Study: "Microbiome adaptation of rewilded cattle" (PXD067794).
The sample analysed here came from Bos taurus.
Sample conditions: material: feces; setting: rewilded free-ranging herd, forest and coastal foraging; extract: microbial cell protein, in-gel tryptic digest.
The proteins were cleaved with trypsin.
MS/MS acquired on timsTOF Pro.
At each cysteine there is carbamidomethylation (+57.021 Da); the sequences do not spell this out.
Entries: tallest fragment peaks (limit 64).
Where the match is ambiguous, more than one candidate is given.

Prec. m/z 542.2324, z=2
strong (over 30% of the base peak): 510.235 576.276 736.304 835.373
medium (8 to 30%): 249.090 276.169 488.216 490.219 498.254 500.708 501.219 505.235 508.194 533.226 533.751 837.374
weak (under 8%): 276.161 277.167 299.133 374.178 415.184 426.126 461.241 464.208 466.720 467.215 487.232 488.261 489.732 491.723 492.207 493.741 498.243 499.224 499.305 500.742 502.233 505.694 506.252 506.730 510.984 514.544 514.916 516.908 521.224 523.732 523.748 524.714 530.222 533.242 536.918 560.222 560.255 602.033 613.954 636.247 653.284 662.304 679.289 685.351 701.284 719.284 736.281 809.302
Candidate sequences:
  TM(ox)VCAGGDTR (99%)
Formula: C40H70N14O17S2; Calculated monoisotopic mass: 1082.4485 Da; Precursor error: +1.6 ppm; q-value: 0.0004; Precursor neutral mass: 1082.450 Da; Residues whose order the peaks leave open: T1-M2, G7-D8, T9-R10
Ion assignments: 276.169 y2 | 505.235 y5 | 576.276 y6 | 736.304 y7 | 835.373 y8 | 249.090 b2 | 508.194 b4 | 636.247 b6 | 487.232 y5-18 | 488.216 y5-17 | 719.284 y7-17 | 510.235 parent-64^2 | 533.226 parent-18^2